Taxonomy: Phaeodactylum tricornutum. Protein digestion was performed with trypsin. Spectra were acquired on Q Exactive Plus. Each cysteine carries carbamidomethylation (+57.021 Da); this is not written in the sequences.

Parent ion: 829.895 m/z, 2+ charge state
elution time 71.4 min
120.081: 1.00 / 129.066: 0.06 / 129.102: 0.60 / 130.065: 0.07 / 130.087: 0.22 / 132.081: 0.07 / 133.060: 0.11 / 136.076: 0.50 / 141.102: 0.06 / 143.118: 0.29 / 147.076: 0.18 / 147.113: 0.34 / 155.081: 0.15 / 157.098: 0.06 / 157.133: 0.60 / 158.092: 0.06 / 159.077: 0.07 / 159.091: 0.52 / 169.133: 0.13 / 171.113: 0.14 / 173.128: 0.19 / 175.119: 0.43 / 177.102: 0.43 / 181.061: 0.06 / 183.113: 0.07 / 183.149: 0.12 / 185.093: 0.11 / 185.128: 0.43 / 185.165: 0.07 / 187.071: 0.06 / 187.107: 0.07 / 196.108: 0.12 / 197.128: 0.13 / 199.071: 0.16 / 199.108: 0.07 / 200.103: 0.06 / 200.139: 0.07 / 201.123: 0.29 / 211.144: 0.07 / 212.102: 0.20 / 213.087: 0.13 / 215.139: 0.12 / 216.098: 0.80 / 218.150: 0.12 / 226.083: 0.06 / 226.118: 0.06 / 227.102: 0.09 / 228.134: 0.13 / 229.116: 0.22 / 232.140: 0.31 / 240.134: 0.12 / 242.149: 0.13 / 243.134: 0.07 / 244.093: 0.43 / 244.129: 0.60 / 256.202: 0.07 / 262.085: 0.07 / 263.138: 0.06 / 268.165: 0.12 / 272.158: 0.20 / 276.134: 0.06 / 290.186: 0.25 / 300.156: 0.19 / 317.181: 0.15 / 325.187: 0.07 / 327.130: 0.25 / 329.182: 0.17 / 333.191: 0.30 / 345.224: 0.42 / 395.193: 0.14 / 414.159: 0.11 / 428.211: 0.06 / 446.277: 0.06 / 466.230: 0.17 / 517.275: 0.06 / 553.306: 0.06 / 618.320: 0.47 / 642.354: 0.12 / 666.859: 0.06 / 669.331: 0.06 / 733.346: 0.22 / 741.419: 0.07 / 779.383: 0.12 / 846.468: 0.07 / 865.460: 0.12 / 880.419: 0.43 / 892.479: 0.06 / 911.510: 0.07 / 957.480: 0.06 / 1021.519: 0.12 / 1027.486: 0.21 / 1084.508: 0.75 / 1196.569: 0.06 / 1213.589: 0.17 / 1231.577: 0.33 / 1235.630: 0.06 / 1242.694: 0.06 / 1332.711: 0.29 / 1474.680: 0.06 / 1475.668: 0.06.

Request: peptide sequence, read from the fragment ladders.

The precursor sits at m/z 829.895 with charge 2+, so the neutral mass is 1657.775 Da.

y series, read from the C-terminus, beginning at water plus a proton (19.018):
y1 175.119: +156.101 = R
y2 232.140: +57.021 = G
y3 345.224: +113.084 = L/I
y5 517.275: +172.051 = a mass that would fit D + G
y6 618.320: +101.045 = T
y7 733.346: +115.026 = D
y8 880.419: +147.073 = F
y9 1027.486: +147.067 = F
y10 1084.508: +57.022 = G
y11 1231.577: +147.069 = F
y13 1474.680: +243.103 = a mass that would fit D + K, or D + Q, or E + N, or G + W
Intact peptide (MH+) less the final y ion: 184.10 = a mass that would fit A + L/I, or P + S

b-ion ladder, read starting at the N-terminus, from a single proton (1.007):
b2 185.128: +184.121 = a mass that would fit A + L/I
b3 300.156: +115.028 = D
b4 428.211: +128.055 = Q
b? 779.383: +351.172 = unidentified residues

Putting the steps together: (184.121 Da)DQFGFFDT(172.051 Da)LGR. This is not a full sequence. Any L could be I.

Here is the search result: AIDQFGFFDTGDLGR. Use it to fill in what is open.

The gap of 184.121 is AI, calculated 184.121.
The gap of 172.051 is GD, calculated 172.048.
Whole peptide: calculated 1657.774 Da, measured 1657.775.

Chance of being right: 0.99
Fragment ions:
| m/z | ion |
|---|---|
| 120.081 | immonium F |
| 157.133 | a2 |
| 158.092 | y1-17 |
| 175.119 | y1 |
| 185.128 | b2 |
| 232.140 | y2 |
| 272.158 | a3 |
| 300.156 | b3 |
| 345.224 | y3 |
| 428.211 | b4 |
| 517.275 | y5 |
| 618.320 | y6 |
| 733.346 | y7 |
| 779.383 | b7 |
| 880.419 | y8 |
| 1027.486 | y9 |
| 1084.508 | y10 |
| 1231.577 | y11 |
| 1474.680 | y13 |